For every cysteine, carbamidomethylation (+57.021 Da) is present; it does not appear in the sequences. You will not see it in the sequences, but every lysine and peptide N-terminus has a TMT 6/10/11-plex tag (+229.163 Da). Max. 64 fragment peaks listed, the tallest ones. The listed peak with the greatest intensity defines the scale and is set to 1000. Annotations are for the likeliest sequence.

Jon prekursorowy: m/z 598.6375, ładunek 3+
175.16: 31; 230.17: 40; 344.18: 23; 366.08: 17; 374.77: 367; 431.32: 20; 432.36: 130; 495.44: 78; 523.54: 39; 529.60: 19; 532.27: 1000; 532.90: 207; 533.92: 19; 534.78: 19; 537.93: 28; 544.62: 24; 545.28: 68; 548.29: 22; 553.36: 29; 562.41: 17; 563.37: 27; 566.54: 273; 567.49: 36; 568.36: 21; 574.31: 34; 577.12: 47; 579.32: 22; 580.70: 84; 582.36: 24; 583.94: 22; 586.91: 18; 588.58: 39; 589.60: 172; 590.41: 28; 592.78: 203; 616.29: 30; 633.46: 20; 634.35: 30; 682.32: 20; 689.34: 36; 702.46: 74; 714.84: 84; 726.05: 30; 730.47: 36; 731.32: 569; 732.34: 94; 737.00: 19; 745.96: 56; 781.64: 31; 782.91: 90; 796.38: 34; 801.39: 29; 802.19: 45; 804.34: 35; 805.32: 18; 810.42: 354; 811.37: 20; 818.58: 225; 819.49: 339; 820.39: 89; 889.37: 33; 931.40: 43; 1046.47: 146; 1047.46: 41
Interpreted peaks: 175.16 y1 +R; 374.77 y4^2 +KSE; 432.36 y5^2 +D; 532.27 y7^2 +AE; 589.60 y8^2 +D; 682.32 y10^2 +NA; 726.05 y11^2 +S; 344.18 b1 +N; 545.28 b3 +SN; 616.29 b4 +A; 731.32 b5 +D; 931.40 b7 +AE; 1046.47 b8 +D; 702.46 b9^2 +K; 745.96 b10^2 +S; 810.42 b11^2 +E; 730.47 y4-18; 580.70 y8-18^2; 801.39 b11-18^2; 592.78 prec-18^3; 732.34 b5 iso1; 1047.46 b8 iso1
Proposed sequence: NSNADAEDKSER (prob. 99%)
Chemical formula: C66[13C]8H122N20[15N]2O29
Calculated monoisotopic mass: 1792.8957 Da
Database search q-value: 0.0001
From protein: Polyglutamine-binding protein 1 (Pqbp1, Q6PCT5)
Location: 94-105
Species: Rattus norvegicus
Neutral mass: 1792.891 Da
Residues the ladder does not order: A6-E7

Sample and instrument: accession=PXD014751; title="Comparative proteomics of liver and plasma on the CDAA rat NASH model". The material is from Rattus norvegicus. Conditions of this sample: strain: Han Wistar (RjHan:WI); time: 12 weeks on diet; diet: CDAA and CSAA animals mixed in one TMT plex. The digesting enzyme was trypsin. Setup: Orbitrap Fusion Lumos, CID. Fragment masses are of low resolution, good to about 0.5 m/z.